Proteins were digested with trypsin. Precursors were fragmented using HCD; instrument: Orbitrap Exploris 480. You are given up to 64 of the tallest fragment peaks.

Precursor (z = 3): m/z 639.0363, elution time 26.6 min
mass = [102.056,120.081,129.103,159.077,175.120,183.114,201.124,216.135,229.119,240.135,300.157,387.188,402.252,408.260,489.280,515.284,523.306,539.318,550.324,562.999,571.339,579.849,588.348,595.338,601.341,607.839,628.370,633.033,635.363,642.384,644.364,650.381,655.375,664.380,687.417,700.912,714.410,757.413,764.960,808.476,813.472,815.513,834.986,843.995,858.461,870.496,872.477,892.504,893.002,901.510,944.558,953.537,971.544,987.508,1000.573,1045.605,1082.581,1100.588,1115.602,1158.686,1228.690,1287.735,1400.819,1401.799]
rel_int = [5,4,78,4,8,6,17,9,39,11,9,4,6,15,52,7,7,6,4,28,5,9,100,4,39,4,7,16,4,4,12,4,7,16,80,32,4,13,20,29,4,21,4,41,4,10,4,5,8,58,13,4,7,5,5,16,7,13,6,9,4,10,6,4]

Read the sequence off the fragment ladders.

Precursor m/z 639.0363 at 3+ works out to 1914.087 Da neutral mass.

y ions in order from the C-terminus, measured from water plus a proton (19.018):
y1 175.120: +156.102 = R
y3 402.252: +227.132 = a gap (could be A + R, or L/I + N, or Q + V, in either order)
y4 489.280: +87.028 = S
y5 588.348: +99.068 = V
y6 687.417: +99.069 = V
y7 815.513: +128.096 = K
y8 944.558: +129.045 = E
y9 1045.605: +101.047 = T
y10 1158.686: +113.081 = L/I
y11 1287.735: +129.049 = E
y12 1400.819: +113.084 = L/I
Going from the last y ion to the whole peptide (MH+): 514.28 = a stretch of undetermined residues

Reading the b ions from the N-terminus, with a proton (1.007) as the start:
b2 229.119: +228.112 = a gap (could be D + L/I, or E + V, or M + P, in either order)
b3 300.157: +71.038 = A
b4 387.188: +87.031 = S
b5 515.284: +128.096 = K
b6 628.370: +113.086 = L/I
b7 757.413: +129.043 = E
b8 870.496: +113.083 = L/I
b9 971.544: +101.048 = T
b10 1100.588: +129.044 = E
b11 1228.690: +128.102 = K

Putting the steps together: [228.112]ASKLELTEKVVS[227.132]R. This is not a full sequence. Each L may be isoleucine.

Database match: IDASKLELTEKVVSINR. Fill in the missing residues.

228.112 Da is ID, whose residues add up to 228.111.
227.132 Da is IN, whose residues add up to 227.127.
Peptide mass: 1914.079 Da (calculated).

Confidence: 99%
Peak identities: [(175.120, "y1 +R"), (402.252, "y3 +IN"), (489.280, "y4 +S"), (588.348, "y5 +V"), (687.417, "y6 +V"), (815.513, "y7 +K"), (408.260, "y7^2"), (944.558, "y8 +E"), (1045.605, "y9 +T"), (523.306, "y9^2"), (1158.686, "y10 +L"), (579.849, "y10^2"), (1287.735, "y11 +E"), (644.364, "y11^2"), (1400.819, "y12 +L"), (700.912, "y12^2"), (764.960, "y13^2 +K"), (808.476, "y14^2 +S"), (539.318, "y14^3"), (843.995, "y15^2 +A"), (562.999, "y15^3"), (901.510, "y16^2 +D"), (601.341, "y16^3"), (229.119, "b2 +ID"), (300.157, "b3 +A"), (387.188, "b4 +S"), (515.284, "b5 +K"), (628.370, "b6 +L"), (757.413, "b7 +E"), (870.496, "b8 +L"), (971.544, "b9 +T"), (1100.588, "b10 +E"), (1228.690, "b11 +K"), (664.380, "b12^2 +V"), (571.339, "y10-NH3^2"), (635.363, "y11-H2O^2"), (834.986, "y15-H2O^2"), (892.504, "y16-H2O^2"), (893.002, "y16-NH3^2"), (953.537, "b9-H2O"), (1082.581, "b10-H2O"), (655.375, "b12-H2O^2"), (201.124, "a2"), (633.033, "prec-H2O^3"), (159.077, "internal AS"), (216.135, "internal SK"), (102.056, "imm. E")]